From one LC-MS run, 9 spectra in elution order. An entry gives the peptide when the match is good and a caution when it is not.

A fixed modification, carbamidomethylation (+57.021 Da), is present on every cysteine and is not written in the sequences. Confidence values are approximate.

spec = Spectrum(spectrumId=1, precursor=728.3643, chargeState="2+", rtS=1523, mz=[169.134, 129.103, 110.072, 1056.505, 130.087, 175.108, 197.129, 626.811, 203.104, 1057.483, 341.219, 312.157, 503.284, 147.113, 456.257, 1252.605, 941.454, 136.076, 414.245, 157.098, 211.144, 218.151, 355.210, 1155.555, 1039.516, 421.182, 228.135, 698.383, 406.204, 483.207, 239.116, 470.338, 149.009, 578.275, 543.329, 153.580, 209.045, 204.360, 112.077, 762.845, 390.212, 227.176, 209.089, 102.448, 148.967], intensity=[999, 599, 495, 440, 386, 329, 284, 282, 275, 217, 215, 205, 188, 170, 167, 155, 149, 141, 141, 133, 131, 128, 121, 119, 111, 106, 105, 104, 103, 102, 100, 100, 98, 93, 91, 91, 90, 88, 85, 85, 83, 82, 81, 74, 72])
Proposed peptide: TTPVDNEELTHAK via the M+1 peak (99%)
Chemical formula: C61H99N17O24
Backbone bonds with an ion: 9 of 12
Ions assigned:
y1+ 147.113
y2+ 218.151
y3+ 355.210
y4+ 456.257
y6+ 698.383
y8+ 941.454
y9+ 1056.505
y10+ 1155.555
y10++ 578.275
y11+ 1252.605
y11++ 626.811
b2+ 203.104
y1-H2O+ 129.103
y1-NH3+ 130.087
a2+ 175.108
PV-CO internal 169.134
PV internal 197.129
TH internal 239.116
PVD internal 312.157
H immonium 110.072

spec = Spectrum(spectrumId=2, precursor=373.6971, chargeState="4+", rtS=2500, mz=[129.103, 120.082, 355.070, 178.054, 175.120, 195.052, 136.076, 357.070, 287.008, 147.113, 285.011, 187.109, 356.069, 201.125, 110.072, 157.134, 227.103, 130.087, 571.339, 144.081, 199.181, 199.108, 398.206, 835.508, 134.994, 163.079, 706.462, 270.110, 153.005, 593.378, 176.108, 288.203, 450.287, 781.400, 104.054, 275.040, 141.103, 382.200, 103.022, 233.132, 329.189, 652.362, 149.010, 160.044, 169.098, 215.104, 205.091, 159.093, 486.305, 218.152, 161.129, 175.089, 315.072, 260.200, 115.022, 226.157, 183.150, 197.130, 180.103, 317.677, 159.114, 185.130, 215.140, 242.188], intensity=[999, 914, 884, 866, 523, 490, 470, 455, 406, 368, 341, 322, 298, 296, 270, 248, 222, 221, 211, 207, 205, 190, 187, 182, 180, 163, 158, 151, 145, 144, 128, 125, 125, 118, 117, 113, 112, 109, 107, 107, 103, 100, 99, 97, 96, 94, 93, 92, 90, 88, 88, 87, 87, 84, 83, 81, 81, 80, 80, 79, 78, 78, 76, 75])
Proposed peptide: KPGDVDVEW[+15.9949]FKR (75%); alternatively none of these (25%)
Ions assigned:
y1+ 175.120
y3+ 450.287
y4+ 652.362
y5+ 781.400
b2+ 226.157
b4+ 398.206
y5-H2O++ 382.200
F immonium 120.082
W immonium 159.093

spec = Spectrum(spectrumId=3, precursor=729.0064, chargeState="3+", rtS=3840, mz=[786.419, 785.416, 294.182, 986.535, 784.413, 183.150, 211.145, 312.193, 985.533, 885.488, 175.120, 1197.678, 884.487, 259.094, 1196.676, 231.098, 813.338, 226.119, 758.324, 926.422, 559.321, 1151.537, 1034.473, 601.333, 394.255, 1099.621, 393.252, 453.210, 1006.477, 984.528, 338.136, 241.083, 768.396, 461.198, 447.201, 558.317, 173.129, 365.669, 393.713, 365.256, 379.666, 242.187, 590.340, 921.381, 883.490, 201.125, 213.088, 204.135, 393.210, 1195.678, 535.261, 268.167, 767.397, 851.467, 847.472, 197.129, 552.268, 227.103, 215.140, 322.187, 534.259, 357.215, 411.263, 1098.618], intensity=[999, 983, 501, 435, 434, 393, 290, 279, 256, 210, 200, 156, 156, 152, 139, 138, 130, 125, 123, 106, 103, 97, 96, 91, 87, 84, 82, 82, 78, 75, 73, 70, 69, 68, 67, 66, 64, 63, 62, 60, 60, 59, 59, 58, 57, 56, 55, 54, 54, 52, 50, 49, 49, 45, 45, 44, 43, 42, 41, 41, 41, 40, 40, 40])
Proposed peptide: SFDRDHYLPQLGTSDYDR (90%)
Chemical formula: C95H137N27O33
Backbone bonds with an ion: 7 of 17
Species: Kuenenia stuttgartiensis
Ions assigned:
y1+ 175.120
y3+ 453.210
y7+ 813.338
y8+ 926.422
y10+ 1151.537
b6+ 758.324
b6++ 379.666
b7+ 921.381
b7++ 461.198
b8+ 1034.473
a8+ 1006.477

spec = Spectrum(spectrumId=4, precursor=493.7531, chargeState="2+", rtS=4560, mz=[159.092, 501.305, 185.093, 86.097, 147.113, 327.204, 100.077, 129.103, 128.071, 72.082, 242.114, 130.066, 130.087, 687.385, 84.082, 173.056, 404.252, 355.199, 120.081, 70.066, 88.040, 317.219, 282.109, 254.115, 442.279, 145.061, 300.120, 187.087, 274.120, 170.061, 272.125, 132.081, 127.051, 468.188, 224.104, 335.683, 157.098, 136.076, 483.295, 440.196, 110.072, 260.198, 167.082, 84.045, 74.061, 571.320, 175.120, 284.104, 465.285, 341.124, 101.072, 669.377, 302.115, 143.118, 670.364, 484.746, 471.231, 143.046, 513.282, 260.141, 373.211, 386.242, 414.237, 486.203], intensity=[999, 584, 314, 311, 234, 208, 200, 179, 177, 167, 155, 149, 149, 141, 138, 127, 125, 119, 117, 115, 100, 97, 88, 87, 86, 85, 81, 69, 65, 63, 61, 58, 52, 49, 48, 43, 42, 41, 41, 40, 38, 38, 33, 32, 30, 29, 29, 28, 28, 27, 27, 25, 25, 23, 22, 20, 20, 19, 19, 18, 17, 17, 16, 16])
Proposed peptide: [+27.9949]-VGDWPSGIK (85%); alternatively none of these (15%)
Chemical formula: C45H67N11O14
Backbone bonds with an ion: 8 of 8
Ions assigned:
y1+ 147.113
y2+ 260.198
y3+ 317.219
y4+ 404.252
y5+ 501.305
y6+ 687.385
b1+ 128.071
b2+ 185.093
b3+ 300.120
b4+ 486.203
y1-H2O+ 129.103
y1-NH3+ 130.087
y4-H2O+ 386.242
y5-H2O+ 483.295
y6-H2O+ 669.377
y6-NH3+ 670.364
y6-NH3++ 335.683
b2-H2O+ 167.082
b3-H2O+ 282.109
b4-H2O+ 468.188
a1+ 100.077
a2+ 157.098
a3+ 272.125
precursor-H2O++ 484.746
SG-H2O internal 127.051
SG internal 145.061
GD internal 173.056
PSG-H2O internal 224.104
PSG internal 242.114
DW-CO internal 274.120
DW internal 302.115
PSGI internal 355.199
P immonium 70.066
V immonium 72.082
K-NH3 immonium 84.082
L/I immonium 86.097
D immonium 88.040
W immonium 159.092

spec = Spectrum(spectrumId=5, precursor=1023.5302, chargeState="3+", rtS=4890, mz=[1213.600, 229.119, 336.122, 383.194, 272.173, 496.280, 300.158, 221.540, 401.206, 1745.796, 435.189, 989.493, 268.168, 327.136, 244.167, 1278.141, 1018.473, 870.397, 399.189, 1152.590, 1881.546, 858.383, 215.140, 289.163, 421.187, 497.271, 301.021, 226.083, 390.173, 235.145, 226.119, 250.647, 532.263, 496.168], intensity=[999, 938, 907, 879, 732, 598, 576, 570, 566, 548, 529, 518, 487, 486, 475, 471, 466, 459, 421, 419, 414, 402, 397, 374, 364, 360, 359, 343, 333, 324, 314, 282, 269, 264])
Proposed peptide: DIATIKPVAIHYGEGVNHYFHATLMNR via the M+1 peak (90%)
Chemical formula: C139H211N39O38S
Backbone bonds with an ion: 7 of 26
Species: Kuenenia stuttgartiensis
Ions assigned:
y2+ 289.163
y8+ 989.493
y15+ 1745.796
y21++ 1213.600
b2+ 229.119
b3+ 300.158
b4+ 401.206
b4-H2O+ 383.194
b5-H2O+ 496.280
PVA internal 268.168

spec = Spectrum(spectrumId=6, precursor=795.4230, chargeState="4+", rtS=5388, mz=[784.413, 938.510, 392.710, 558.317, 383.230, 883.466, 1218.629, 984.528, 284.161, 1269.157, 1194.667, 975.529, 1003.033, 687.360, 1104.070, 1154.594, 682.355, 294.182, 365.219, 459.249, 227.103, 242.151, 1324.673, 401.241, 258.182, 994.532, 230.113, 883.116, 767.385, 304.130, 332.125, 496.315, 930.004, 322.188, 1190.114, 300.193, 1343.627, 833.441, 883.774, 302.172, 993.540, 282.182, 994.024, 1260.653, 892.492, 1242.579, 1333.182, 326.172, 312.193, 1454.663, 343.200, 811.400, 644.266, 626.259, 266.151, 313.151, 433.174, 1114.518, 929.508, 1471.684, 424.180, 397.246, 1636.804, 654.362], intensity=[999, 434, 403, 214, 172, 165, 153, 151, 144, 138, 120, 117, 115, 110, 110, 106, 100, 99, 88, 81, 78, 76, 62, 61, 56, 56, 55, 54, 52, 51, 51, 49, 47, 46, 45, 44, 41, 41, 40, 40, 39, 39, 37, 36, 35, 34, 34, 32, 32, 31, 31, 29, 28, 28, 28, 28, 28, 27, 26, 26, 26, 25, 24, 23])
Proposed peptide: VISTIQTGATW[+15.9949]EPLGREEPLTVPEVHFR (90%)
Chemical formula: C143H224N38O44
Backbone bonds with an ion: 18 of 27
Ions assigned:
y2+ 322.188
y3+ 459.249
y4+ 558.317
y5+ 687.360
y6+ 784.413
y6++ 392.710
y8+ 984.528
y10+ 1194.667
y14++ 833.441
y16++ 938.510
y17++ 1003.033
y18++ 1104.070
y19++ 1154.594
y20++ 1190.114
y21++ 1218.629
y22++ 1269.157
y23++ 1333.182
b3+ 300.193
b4+ 401.241
y6-NH3+ 767.385
y16-H2O++ 929.508
y16-NH3++ 930.004
y17-H2O++ 994.024
y23-NH3++ 1324.673
b3-H2O+ 282.182
b4-H2O+ 383.230
b5-H2O+ 496.315
EP internal 227.103
QT internal 230.113
IQ internal 242.151
IST-H2O internal 284.161
PLT-H2O internal 294.182
IST internal 302.172
TW[+15.9949] internal 304.130
PLT internal 312.193
VPE internal 326.172
W[+15.9949]E internal 332.125
TIQ internal 343.200
TW[+15.9949]E internal 433.174
PLGREE internal 682.355
y17-H2O++ isotope 994.532

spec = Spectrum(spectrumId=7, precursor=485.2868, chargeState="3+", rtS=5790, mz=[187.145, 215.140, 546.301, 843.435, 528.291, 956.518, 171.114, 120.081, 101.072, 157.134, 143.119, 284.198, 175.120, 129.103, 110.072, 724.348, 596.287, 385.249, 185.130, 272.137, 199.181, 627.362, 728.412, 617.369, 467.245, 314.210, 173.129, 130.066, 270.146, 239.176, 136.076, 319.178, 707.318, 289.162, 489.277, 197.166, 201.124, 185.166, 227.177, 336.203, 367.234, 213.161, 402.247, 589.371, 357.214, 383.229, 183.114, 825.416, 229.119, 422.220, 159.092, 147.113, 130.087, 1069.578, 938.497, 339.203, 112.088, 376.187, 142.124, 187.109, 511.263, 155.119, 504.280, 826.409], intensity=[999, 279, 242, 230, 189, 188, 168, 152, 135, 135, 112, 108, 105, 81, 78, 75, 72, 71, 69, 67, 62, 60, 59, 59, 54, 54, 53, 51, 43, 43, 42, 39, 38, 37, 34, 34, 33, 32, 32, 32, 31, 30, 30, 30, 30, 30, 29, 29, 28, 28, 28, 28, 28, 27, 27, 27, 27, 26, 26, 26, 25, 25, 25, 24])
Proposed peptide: TLVAILDTVGS[-18.0106]INR (65%); alternatively TLVAILDT[-18.0106]VGSINR (5%); alternatively TLVAILD[-18.0106]TVGSINR (5%); alternatively none of these (25%)
Ions assigned for the leading candidate:
y1+ 175.120
y2+ 289.162
y3+ 402.247
y5+ 528.291
y6+ 627.362
y7+ 728.412
y8+ 843.435
y8++ 422.220
y9+ 956.518
b2+ 215.140
b3+ 314.210
b4+ 385.249
y2-NH3+ 272.137
y5-NH3+ 511.263
y8-H2O+ 825.416
y8-NH3+ 826.409
y9-H2O+ 938.497
b4-H2O+ 367.234
a2+ 187.145
VA-CO internal 143.119
S[-18.0106]I-CO internal 155.119
AI-CO internal 157.134
VA internal 171.114
TV-CO internal 173.129
S[-18.0106]I internal 183.114
AI internal 185.130
LV-CO internal 185.166
IL-CO internal 199.181
TV internal 201.124
LV internal 213.161
IL internal 227.177
LD internal 229.119
LVA internal 284.198
VGS[-18.0106]I internal 339.203
R-NH3 immonium 112.088

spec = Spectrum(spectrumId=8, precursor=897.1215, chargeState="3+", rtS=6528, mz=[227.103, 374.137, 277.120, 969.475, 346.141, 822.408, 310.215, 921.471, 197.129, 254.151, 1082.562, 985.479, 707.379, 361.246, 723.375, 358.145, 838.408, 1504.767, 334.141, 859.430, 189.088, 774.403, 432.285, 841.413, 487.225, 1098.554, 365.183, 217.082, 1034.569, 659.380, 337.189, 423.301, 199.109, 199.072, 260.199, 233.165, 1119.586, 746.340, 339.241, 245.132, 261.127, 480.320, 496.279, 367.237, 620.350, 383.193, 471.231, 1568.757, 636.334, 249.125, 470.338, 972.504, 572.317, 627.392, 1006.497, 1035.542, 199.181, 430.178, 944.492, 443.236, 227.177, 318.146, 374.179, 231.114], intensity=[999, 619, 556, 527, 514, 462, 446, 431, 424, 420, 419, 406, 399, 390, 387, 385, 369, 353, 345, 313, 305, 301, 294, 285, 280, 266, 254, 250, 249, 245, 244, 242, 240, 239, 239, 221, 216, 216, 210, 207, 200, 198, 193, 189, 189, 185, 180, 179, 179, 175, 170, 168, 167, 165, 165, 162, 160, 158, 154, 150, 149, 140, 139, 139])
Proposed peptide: DTFEGPVILFPEM[+15.9949]ILFDSGMATIK via the M+2 peak (95%)
Chemical formula: C124H191N25O37S2
Backbone bonds with an ion: 13 of 23
Species: Kuenenia stuttgartiensis
Ions assigned:
y2+ 260.199
y3+ 361.246
y4+ 432.285
y6+ 620.350
y7+ 707.379
y8+ 822.408
y9+ 969.475
y10+ 1082.562
b2+ 217.082
b7+ 746.340
b8+ 859.430
b9+ 972.504
b10+ 1119.586
b2-H2O+ 199.072
b3-H2O+ 346.141
b8-H2O+ 841.413
a2+ 189.088
GPV internal 254.151
PVI internal 310.215
FEG internal 334.141
GPVI internal 367.237
PEM[+15.9949] internal 374.137
EGPV internal 383.193
PVIL internal 423.301
PEM[+15.9949]I internal 487.225

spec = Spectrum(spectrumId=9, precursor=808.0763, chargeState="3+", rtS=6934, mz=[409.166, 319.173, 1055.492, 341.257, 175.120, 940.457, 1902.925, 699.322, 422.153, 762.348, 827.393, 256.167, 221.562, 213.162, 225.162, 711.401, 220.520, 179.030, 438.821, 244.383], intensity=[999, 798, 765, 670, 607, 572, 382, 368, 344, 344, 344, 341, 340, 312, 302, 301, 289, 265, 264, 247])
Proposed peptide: LKVAGYSN[+0.9840]SSFVIDLQHQDGSR (75%); alternatively LKVAGYSNSSFVIDLQHQDGSR via the M+1 peak (15%)
Species: Kuenenia stuttgartiensis
Ions assigned for the leading candidate:
y1+ 175.120
y3+ 319.173
y6+ 699.322
y8+ 940.457
y9+ 1055.492
b3+ 341.257
b2-NH3+ 225.162
VI internal 213.162

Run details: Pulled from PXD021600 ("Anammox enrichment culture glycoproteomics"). The study's record names Candidatus Kuenenia stuttgartensis and Candidatus Brocadia sapporoensis. Bead-beating lysis, TCA precipitation, reduction/alkylation, trypsin digestion, HLB desalting, optional ZIC glycopeptide enrichment or in-gel digestion; nanoLC C18 on Q Exactive Plus, DDA top10 (MS2 17K or 140K resolution). Recorded for this sample: material: enrichment culture biomass. Protein digestion was performed with trypsin. Which fragmentation method? HCD.